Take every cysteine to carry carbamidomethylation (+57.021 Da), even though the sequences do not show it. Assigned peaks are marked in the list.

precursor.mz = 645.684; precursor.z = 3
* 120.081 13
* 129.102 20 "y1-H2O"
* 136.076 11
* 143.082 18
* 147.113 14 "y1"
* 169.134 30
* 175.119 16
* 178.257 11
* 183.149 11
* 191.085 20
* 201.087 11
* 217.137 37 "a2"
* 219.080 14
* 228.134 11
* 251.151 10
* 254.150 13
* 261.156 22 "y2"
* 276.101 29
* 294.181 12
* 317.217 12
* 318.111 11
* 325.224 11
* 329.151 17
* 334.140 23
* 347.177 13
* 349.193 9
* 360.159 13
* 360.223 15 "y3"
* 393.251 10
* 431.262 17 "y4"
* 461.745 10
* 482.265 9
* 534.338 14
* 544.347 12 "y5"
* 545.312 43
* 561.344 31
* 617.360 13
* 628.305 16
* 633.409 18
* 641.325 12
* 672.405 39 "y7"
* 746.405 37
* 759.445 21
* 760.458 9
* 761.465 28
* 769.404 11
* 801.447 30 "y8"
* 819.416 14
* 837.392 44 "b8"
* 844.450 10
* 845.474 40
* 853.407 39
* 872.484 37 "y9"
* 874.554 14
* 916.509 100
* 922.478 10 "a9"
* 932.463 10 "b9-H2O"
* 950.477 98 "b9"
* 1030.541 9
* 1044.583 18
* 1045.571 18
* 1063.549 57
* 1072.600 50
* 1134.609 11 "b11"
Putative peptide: IMGPHATELIAEGALAVNK
Reliability: confident
PTMs: none | Elemental formula: C85H143N23O26S | Bond coverage: 10 of 18 | Cleavage: one end was not made by the enzyme | Order not fixed by the main ion series: I1-E8, G13-A14

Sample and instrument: The sample was prepared from Moorella thermoacetica ATCC 39073. The sample was digested using trypsin. Measured on Orbitrap Fusion Lumos (HCD).